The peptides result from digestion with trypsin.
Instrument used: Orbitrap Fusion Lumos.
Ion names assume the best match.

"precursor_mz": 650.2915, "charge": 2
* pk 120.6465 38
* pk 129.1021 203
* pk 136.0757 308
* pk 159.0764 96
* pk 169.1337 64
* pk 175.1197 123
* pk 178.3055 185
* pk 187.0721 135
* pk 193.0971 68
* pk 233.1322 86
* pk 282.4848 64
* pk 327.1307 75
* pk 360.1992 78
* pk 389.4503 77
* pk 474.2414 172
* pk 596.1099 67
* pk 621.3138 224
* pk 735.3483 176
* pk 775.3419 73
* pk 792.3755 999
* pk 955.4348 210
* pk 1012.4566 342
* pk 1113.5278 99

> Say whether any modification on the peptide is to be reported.
No, none to report.

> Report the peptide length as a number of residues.
It has 12 residues.

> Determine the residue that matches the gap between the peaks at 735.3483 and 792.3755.
The step is 57.0272; glycine (G) has residue mass 57.0215 and matches it.

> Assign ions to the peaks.
mz,ion
175.1197,y1
360.1992,y3
474.2414,y4
621.3138,y5
735.3483,y6
792.3755,y7
955.4348,y8
1012.4566,y9
1113.5278,y10
187.0721,b2
775.3419,y7-17
327.1307,b4-18
159.0764,a2
136.0757,Imm-Y

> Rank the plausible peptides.
* ADTGYGNFNNAR: near certain, 99%

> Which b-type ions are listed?
b2.